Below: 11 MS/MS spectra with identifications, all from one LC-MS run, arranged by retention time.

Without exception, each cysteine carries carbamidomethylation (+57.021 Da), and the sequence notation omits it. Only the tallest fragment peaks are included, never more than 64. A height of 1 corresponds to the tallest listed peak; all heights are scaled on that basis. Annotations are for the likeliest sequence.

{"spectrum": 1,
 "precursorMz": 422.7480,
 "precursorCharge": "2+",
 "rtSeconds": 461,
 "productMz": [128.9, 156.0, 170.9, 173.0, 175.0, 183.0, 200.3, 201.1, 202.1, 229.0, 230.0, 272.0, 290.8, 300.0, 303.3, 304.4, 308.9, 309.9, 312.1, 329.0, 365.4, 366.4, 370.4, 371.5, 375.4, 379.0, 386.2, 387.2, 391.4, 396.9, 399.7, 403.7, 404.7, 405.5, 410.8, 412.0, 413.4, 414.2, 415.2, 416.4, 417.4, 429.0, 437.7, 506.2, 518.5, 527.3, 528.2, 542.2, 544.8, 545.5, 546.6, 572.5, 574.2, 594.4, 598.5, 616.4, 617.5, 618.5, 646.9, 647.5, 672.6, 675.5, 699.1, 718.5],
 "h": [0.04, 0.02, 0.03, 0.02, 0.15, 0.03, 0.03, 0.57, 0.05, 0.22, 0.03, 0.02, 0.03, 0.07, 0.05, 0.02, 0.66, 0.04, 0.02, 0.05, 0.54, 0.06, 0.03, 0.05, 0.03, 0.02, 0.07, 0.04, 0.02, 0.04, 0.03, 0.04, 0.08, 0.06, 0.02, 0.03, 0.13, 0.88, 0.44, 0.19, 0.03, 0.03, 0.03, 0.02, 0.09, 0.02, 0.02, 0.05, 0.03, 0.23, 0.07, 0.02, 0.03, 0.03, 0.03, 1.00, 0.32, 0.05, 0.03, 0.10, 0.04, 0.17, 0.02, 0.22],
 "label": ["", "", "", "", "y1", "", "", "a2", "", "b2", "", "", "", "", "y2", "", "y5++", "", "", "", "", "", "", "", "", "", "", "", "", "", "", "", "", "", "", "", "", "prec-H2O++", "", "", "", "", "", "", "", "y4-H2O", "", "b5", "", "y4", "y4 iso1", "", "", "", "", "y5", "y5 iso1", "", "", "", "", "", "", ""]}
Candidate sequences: {"VEAELKR": "85%", "DLAEKLR": "10%"}
The fragments do not clearly separate these candidates.
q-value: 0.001 | From protein: DNA replication licensing factor MCM5 (LEL_07520, A0A162JZ08) | Location: 659-665 | Residues the ladder does not order: V1-E2, E4-L5

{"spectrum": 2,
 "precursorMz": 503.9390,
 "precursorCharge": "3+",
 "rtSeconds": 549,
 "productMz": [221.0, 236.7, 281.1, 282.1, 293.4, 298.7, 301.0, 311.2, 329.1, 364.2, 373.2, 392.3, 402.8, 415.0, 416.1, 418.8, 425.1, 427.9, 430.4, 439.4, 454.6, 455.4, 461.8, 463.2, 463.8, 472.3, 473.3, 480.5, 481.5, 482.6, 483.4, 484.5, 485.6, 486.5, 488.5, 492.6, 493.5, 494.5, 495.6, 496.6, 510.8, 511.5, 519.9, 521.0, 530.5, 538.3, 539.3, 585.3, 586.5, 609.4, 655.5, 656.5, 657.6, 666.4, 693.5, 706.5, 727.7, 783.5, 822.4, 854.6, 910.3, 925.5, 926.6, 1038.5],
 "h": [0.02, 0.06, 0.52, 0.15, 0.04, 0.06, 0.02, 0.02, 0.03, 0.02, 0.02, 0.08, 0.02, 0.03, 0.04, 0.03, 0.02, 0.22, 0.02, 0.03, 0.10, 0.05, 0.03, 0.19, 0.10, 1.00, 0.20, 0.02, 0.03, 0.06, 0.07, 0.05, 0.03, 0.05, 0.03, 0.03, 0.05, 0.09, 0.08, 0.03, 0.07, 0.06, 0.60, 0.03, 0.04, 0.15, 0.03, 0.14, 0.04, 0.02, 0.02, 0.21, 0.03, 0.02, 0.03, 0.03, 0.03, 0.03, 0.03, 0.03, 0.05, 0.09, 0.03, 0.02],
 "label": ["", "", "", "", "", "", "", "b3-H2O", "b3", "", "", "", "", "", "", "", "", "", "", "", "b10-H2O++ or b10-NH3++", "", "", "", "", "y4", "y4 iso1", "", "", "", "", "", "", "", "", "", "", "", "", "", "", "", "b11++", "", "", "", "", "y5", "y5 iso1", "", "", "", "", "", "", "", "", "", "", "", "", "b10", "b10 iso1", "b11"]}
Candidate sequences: {"KAEAAPNAATLPEAR": "85%", "something else": "15%"}
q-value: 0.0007 | From protein: Uncharacterized protein (LEL_09371, A0A168C0K1) | Location: 24-38 | Residues the ladder does not order: K1-E3, A4-T10, P12-R15

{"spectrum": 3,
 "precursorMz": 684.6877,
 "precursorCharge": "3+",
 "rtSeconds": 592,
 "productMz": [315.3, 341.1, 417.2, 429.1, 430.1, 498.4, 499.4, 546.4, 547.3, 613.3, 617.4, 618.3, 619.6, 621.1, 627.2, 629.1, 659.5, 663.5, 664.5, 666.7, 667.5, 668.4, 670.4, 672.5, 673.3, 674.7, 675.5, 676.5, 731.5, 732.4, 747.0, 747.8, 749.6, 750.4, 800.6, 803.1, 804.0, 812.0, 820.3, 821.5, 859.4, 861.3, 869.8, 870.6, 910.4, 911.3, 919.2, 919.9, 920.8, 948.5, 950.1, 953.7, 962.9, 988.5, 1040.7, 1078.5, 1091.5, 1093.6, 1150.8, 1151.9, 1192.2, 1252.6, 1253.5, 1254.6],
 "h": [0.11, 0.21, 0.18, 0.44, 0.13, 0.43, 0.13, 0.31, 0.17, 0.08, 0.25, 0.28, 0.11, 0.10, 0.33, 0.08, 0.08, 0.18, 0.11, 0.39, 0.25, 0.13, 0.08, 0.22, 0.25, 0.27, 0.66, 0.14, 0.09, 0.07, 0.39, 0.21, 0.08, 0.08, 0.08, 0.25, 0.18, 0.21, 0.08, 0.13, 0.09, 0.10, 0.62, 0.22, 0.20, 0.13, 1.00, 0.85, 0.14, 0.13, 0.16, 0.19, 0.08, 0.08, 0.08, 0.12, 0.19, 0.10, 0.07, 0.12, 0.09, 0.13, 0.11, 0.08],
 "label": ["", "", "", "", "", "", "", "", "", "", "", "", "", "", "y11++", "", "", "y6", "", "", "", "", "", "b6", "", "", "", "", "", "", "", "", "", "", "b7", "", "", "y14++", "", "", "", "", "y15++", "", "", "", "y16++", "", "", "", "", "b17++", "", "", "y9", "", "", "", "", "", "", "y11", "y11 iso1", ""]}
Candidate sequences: {"SKVDELKPDFTETETGKK": "99%"}
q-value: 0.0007 | From protein: Guanine nucleotide-binding protein beta subunit-like protein (LEL_08550, A0A168DLS7) | Location: 265-282 | Residues the ladder does not order: S1-K2, E5-L6, P8-D9, F10-E12, T13-K17

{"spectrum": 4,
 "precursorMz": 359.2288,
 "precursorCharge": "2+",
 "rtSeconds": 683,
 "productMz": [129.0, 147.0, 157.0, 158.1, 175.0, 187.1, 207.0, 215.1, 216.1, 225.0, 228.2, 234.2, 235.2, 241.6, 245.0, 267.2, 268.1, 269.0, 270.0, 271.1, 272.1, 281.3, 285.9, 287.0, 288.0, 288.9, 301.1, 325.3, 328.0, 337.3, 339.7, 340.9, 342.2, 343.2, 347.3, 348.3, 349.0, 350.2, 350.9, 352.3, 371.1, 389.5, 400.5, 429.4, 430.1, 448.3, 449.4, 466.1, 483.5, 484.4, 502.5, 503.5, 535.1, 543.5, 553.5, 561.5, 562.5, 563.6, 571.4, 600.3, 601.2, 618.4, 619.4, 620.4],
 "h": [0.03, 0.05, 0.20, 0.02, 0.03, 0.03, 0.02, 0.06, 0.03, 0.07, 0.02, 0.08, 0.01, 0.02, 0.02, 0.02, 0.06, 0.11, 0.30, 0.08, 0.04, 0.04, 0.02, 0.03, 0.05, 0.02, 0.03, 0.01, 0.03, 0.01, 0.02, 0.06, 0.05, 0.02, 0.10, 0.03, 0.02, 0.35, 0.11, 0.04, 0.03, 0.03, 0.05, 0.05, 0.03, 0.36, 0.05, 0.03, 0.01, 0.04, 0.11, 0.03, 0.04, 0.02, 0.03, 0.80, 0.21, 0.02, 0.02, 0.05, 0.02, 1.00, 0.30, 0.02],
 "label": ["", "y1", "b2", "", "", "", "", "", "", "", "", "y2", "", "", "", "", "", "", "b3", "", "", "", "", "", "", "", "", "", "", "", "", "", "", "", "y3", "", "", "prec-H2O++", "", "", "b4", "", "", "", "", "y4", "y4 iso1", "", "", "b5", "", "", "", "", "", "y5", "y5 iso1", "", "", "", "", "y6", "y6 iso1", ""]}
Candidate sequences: {"VGLTLSK": "99%"}
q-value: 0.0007 | From protein: 40S ribosomal protein S9 (S7) (LEL_06989, A0A168FCX5) | Location: 43-49 | Residues the ladder does not order: none

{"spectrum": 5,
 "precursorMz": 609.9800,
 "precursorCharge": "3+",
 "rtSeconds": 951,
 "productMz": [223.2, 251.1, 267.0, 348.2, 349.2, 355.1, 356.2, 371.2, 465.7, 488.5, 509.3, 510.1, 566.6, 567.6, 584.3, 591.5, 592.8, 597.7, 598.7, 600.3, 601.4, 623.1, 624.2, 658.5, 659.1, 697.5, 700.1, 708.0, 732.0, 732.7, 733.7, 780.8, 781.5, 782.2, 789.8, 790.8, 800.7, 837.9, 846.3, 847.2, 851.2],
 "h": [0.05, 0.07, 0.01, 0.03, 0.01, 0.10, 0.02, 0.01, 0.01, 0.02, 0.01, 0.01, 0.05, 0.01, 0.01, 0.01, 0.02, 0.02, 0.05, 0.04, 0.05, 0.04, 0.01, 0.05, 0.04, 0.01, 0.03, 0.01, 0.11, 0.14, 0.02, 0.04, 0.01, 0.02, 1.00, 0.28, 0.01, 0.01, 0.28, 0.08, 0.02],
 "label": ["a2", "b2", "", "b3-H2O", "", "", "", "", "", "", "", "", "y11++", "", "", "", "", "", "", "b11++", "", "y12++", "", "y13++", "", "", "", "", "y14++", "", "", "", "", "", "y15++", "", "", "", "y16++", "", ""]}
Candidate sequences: {"HIDFALNSPFGSGRPGR": "99%"}
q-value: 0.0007 | From protein: 40S ribosomal protein S9 (S7) (LEL_06989, A0A168FCX5) | Location: 153-169 | Residues the ladder does not order: N7-G11, S12-R17

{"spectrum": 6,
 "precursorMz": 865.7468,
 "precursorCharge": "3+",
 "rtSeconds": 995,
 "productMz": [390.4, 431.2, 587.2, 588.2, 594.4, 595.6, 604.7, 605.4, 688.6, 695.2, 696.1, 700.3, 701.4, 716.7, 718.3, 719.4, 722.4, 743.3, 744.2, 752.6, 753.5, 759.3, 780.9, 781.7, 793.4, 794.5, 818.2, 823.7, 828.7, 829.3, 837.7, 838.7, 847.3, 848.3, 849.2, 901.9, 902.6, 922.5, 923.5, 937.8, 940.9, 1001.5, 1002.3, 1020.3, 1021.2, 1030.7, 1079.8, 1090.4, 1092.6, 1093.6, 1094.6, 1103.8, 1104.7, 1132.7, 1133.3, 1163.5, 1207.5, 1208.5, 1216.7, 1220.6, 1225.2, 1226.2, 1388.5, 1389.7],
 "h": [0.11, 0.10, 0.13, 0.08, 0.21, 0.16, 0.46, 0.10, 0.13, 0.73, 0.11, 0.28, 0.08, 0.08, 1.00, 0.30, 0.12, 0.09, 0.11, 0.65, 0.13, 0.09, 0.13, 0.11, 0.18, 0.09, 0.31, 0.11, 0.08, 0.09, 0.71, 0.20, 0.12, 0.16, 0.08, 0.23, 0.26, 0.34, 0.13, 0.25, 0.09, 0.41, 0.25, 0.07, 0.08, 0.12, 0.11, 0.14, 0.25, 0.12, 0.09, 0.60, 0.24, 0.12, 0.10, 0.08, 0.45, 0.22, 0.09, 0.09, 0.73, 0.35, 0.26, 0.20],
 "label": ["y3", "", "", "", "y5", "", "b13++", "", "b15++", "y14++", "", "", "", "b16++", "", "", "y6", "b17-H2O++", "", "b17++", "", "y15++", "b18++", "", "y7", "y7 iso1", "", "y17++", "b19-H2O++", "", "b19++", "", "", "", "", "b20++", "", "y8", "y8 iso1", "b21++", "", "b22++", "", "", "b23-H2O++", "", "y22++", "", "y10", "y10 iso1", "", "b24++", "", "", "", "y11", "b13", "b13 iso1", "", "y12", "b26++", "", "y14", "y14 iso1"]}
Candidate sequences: {"THGAAPDSNVGAEPAGAGIEAQGFGWK": "99%"}
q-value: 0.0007 | From protein: Catalase-peroxidase (katG, A0A168G2H1) | Location: 291-317 | Residues the ladder does not order: T1-A5, P6-V10, G11-A12, P14-A15, G23-F24, G25-W26

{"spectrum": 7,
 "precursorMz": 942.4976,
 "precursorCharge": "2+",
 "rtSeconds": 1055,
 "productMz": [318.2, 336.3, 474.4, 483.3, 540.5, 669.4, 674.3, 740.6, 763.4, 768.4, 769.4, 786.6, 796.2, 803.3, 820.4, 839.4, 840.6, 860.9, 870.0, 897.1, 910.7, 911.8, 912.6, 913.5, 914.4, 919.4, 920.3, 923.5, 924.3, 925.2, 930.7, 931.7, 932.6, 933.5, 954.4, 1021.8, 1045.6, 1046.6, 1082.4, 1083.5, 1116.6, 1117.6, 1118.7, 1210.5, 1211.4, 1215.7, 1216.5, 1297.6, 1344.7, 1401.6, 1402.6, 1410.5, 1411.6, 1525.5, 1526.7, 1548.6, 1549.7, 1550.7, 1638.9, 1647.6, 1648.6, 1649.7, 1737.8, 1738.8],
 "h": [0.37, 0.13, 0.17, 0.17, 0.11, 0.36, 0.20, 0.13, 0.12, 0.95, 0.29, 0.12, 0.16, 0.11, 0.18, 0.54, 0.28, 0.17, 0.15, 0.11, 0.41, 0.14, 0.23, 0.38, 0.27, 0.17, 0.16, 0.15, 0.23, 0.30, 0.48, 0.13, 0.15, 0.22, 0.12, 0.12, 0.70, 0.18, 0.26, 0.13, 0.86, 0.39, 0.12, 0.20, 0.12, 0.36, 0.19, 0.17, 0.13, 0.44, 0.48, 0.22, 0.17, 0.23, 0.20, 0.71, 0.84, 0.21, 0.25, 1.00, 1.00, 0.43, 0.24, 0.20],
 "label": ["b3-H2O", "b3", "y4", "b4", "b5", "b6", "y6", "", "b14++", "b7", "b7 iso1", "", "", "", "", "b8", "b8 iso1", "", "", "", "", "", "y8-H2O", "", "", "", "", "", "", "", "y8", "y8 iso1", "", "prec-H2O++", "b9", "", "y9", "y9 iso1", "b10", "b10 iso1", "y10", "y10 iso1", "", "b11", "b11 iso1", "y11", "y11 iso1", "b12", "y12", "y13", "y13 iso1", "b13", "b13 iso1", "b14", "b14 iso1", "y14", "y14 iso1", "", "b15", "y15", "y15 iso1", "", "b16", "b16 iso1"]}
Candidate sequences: {"HVVFGEVADQQSLDIVK": "99%"}
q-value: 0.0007 | From protein: Peptidyl-prolyl cis-trans isomerase (LEL_00832, A0A168K6K4) | Location: 139-155 | Residues the ladder does not order: H1-V2

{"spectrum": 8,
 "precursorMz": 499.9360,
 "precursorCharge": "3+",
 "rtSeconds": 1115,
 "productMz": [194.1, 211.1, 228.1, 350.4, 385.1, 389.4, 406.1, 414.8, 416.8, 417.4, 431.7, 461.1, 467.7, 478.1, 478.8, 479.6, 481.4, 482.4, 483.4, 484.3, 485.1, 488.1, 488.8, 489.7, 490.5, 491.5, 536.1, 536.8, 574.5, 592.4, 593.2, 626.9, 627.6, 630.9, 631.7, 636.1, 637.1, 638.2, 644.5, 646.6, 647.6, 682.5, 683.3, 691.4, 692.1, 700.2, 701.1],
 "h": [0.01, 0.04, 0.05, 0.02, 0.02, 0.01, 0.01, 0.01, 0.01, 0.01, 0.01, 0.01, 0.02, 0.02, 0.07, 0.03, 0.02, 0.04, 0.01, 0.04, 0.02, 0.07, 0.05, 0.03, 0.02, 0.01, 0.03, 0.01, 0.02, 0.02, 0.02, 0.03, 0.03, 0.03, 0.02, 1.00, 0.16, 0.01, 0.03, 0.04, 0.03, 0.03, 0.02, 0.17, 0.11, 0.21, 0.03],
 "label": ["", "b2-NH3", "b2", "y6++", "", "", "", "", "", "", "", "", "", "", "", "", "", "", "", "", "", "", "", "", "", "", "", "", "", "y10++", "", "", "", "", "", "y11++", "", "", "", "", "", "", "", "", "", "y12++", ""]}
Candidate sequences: {"VQSLIEEYFGGKK": "99%"}
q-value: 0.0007 | From protein: Endoplasmic reticulum chaperone BiP (LEL_02475, A0A168IAC2) | Location: 383-395 | Residues the ladder does not order: L4-E7, Y8-K13

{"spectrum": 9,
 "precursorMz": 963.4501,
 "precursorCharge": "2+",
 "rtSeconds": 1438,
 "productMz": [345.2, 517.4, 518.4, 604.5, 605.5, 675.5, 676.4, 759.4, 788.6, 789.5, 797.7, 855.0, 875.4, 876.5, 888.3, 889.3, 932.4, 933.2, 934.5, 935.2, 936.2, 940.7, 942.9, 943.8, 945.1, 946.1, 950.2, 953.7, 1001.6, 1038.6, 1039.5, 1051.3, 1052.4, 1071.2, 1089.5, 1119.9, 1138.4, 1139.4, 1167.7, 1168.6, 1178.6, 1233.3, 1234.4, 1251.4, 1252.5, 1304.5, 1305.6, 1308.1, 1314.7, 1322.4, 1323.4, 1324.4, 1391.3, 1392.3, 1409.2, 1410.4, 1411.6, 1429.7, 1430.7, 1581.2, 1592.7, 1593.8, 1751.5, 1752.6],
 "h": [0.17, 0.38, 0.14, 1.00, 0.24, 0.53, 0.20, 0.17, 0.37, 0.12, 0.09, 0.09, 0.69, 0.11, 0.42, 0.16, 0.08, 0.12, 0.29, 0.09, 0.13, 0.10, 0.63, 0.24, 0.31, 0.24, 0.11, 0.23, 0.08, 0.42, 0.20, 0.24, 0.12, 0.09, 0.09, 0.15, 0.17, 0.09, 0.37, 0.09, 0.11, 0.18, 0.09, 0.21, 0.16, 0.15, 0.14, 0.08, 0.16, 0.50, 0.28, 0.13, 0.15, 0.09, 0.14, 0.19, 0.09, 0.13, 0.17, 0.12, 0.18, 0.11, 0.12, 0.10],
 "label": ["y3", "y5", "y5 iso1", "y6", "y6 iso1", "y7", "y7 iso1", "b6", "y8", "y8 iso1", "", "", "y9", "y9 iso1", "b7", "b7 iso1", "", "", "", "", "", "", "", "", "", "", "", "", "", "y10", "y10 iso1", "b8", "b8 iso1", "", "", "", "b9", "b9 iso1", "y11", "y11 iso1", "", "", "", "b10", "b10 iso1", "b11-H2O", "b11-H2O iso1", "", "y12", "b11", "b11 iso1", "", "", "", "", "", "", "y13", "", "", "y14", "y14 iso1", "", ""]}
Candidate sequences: {"YAVYDFEYSLASGDGIR": "99%"}
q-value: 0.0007 | From protein: Cofilin (LEL_02984, A0A162KT82) | Location: 56-72 | Residues the ladder does not order: Y1-V3, G13-D14, G15-R17

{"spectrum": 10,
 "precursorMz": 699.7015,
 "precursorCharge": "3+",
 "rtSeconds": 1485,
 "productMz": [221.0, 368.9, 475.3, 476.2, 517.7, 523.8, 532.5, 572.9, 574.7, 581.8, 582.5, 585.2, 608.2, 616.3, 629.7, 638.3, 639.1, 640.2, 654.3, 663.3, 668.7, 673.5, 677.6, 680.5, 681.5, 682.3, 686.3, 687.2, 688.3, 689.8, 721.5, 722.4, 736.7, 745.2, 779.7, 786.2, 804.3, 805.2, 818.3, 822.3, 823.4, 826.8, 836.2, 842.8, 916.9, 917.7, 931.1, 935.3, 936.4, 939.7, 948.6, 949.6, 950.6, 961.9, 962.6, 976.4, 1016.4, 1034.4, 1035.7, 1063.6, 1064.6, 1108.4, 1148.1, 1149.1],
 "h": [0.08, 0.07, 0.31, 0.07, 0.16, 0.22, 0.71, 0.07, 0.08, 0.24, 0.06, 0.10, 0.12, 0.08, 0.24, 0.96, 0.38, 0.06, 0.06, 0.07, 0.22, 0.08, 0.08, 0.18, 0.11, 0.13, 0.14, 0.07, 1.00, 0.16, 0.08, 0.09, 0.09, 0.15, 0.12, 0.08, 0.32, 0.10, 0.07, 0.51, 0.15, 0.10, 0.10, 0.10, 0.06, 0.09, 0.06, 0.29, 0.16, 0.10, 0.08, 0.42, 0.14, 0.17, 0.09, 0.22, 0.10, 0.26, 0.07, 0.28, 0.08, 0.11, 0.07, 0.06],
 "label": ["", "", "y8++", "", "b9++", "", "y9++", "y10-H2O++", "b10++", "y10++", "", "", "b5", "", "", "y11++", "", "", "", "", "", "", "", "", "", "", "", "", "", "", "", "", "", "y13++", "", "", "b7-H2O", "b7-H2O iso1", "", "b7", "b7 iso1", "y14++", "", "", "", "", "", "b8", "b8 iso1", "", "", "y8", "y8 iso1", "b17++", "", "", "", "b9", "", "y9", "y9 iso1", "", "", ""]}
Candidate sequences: {"TTELYTLIVNPDNTYAIR": "90%"}
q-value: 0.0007 | From protein: Calreticulin (LEL_01984, A0A168KY48) | Location: 211-228 | Residues the ladder does not order: T1-L4, T6-L7, P11-I17

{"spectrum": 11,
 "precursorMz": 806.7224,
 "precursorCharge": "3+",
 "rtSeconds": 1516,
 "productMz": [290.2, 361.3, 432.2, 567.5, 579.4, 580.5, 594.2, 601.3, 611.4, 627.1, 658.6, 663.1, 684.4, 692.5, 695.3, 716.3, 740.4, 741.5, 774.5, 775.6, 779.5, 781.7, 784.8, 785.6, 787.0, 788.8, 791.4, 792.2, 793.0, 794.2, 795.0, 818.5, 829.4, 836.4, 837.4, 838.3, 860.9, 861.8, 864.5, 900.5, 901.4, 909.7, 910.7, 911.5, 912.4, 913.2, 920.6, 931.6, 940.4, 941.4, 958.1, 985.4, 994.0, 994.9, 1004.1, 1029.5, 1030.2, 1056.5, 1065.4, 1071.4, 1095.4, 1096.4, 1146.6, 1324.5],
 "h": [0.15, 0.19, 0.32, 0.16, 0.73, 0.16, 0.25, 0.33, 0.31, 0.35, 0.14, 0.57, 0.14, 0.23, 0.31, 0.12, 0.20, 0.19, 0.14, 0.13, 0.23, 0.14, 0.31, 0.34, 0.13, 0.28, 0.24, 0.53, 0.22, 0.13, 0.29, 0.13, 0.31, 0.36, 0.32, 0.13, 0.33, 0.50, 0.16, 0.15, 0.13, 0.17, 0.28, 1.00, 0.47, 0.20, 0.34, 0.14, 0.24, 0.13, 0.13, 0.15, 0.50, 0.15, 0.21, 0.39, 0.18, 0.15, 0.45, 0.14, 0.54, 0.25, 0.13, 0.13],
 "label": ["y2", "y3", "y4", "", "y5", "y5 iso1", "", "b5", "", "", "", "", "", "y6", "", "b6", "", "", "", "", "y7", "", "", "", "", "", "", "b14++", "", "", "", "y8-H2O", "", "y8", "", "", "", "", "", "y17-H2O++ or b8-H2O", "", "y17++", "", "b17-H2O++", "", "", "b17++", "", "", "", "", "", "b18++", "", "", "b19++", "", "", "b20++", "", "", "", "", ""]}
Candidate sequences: {"VCELVDTTTEYGLTGSIFAADR": "90%"}
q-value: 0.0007 | From protein: Multifunctional fusion protein (LEL_02904, A0A162KT18) | Location: 475-496 | Residues the ladder does not order: V1-V5, T7-T14, D21-R22

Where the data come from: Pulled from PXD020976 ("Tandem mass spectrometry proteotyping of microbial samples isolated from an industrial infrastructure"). The proteins were cleaved with trypsin. Spectra from LTQ Orbitrap. Low-resolution MS/MS; allow 0.5 m/z on fragment masses.